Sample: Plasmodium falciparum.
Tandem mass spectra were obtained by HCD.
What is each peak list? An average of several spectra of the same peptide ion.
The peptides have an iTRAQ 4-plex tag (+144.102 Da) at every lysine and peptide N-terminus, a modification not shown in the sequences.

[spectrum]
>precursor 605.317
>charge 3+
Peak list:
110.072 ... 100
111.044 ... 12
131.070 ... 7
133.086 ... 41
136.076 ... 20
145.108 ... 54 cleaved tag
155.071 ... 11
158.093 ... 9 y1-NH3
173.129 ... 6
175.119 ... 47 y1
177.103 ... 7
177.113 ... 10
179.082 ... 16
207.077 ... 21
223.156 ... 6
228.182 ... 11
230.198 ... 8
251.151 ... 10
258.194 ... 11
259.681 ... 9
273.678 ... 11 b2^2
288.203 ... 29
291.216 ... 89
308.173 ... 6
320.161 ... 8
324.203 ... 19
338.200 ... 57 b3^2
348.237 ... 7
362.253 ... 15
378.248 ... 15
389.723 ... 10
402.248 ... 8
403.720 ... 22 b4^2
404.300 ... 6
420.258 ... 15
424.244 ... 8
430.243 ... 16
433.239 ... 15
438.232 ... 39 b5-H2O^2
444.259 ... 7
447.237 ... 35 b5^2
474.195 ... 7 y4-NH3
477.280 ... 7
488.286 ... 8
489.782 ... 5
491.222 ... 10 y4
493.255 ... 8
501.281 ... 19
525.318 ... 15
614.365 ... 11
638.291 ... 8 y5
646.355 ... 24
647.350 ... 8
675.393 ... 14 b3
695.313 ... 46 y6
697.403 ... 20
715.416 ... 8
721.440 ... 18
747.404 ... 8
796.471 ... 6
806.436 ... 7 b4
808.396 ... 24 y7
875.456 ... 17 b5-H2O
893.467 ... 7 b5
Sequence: KEEMSILGFNSDR, confident
Formula: C72[13C]6H128N20[15N]2O25S
Bonds covered: 9 of 12